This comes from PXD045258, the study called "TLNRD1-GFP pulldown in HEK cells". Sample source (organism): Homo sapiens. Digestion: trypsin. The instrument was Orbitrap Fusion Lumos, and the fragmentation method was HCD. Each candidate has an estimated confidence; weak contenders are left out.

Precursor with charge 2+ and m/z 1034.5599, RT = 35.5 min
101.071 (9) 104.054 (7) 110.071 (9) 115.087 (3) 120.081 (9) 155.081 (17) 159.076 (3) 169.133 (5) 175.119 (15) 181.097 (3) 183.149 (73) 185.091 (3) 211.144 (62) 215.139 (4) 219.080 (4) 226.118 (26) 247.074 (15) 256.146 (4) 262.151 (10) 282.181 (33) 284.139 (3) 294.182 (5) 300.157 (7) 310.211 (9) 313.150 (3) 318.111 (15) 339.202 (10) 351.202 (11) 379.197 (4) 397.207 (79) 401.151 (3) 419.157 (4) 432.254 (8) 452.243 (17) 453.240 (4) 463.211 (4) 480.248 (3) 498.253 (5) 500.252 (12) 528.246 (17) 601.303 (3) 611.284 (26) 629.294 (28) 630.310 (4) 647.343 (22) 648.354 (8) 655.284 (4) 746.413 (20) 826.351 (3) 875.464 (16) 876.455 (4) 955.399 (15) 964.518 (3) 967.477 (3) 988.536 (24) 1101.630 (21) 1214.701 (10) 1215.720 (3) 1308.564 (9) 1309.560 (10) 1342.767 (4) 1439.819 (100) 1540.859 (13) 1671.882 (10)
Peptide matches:
- PLADMTPQLLLEVSQGLSR (0.99)
Modified residues: none
Bonds covered: 15 of 18
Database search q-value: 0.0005
Measured neutral mass: 2067.105 Da
Order not fixed by the main ion series: P1-L2, S14-Q15, G16-L17
Peak labels: 1439.819: y13 | 397.207: b4 | 183.149: a2 | 211.144: b2 | 282.181: b3 | 629.294: b6 | 226.118: internal-PQ | 611.284: b6-H2O | 988.536: y9 | 647.343: y6 | 1101.630: y10 | 746.413: y7 | 528.246: b5 | 875.464: y8 | 247.074: internal-DM | 175.119: y1 | 318.111: internal-ADM | 1540.859: y14 | 500.252: a5 | 1214.701: y11 | 339.202: internal-PQL | 262.151: y2 | 1671.882: y15 | 101.071: immonium Q | 432.254: y4 | 300.157: internal-LAD | 104.054: immonium M | 419.157: internal-ADMT | 379.197: b4-H2O | 1342.767: y12 | 219.080: internal-DM-CO | 630.310: y6-NH3 | 967.477: b9 | 601.303: a6